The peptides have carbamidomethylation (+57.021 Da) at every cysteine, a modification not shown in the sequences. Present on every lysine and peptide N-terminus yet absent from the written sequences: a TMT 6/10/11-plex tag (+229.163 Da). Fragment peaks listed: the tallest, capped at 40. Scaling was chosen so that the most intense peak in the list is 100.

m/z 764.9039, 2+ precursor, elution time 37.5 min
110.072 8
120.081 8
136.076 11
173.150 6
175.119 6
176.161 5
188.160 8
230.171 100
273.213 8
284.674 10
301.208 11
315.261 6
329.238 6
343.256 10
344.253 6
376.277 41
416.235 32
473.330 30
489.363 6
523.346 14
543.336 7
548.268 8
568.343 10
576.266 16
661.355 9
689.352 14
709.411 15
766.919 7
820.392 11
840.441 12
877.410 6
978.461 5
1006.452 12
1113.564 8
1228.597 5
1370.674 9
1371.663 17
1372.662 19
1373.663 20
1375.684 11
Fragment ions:
376.277: y1 +K
523.346: y2 +F
709.411: y4 +GE
1113.564: y7 +CLM
1228.597: y8 +D
301.208: b1 +A
416.235: b2 +D
576.266: b3 +C
689.352: b4 +L
820.392: b5 +M
877.410: b6 +G
1006.452: b7 +E
273.213: a1
548.268: a3
661.355: a4
978.461: a7
120.081: immonium F
230.171: whole tag
Best candidate: ADCLMGEFK
Confidence in the match: high
Formula: C61[13C]8H111N13[15N]2O19S2
Bonds covered: 8 of 8
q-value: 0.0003
Observed mass: 1527.793 Da
Stretches of unproven order: none

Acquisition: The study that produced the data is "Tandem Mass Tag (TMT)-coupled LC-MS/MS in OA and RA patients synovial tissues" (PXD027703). organism=Homo sapiens. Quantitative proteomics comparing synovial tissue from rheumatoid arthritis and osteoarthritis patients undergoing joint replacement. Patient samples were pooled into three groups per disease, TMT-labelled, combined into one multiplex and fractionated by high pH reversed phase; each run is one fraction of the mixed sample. Synovial tissue lysed in SDT buffer (SDS, Tris, DTT), trypsin digestion, TMT labelling, high pH reversed-phase fractionation into fractions, LC-MS/MS on Q Exactive. Experimental condition: run type: fraction series; material: synovial tissue; mixed groups: rheumatoid arthritis pools and osteoarthritis pools; extract: high pH reversed-phase peptide fraction. Proteolytic enzyme: trypsin. Spectra were acquired by HCD fragmentation; the instrument was Q Exactive.